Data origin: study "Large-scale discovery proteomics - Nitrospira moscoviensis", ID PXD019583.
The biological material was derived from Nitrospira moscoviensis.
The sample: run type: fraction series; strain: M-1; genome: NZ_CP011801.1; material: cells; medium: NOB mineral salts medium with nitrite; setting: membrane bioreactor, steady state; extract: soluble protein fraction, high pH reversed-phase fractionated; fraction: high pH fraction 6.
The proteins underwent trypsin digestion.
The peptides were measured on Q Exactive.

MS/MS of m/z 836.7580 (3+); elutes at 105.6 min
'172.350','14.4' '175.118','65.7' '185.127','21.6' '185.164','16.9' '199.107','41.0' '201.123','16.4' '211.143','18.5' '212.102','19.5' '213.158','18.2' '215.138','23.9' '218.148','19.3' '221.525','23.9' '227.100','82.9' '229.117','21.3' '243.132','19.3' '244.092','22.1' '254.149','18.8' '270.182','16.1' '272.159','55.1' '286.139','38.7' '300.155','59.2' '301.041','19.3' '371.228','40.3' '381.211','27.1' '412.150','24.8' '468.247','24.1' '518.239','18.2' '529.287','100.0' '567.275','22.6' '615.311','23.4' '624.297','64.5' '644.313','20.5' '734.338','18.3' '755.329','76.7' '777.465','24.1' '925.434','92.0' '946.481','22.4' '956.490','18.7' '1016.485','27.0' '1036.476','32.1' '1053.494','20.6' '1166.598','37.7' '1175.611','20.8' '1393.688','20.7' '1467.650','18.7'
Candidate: ADLLTGIVGEFPELQGIMGGEYAK [90%]
Molecular formula: C113H178N26O36S
Monoisotopic mass: 2507.2618 Da
Error: -3.8 ppm
Measured neutral mass: 2507.252 Da
Identified fragments: 218.148: y(2), 381.211: y(3), 567.275: y(5), 624.297: y(6), 755.329: y(7), 925.434: y(9), 1053.494: y(10), 1166.598: y(11), 300.155: b(3), 201.123: y(2)-NH3, 1036.476: y(10)-NH3, 272.159: a(3), 244.092: internal-GGE, 270.182: internal-GIV, 286.139: internal-VGE, 371.228: internal-TGIV, 468.247: internal-PELQ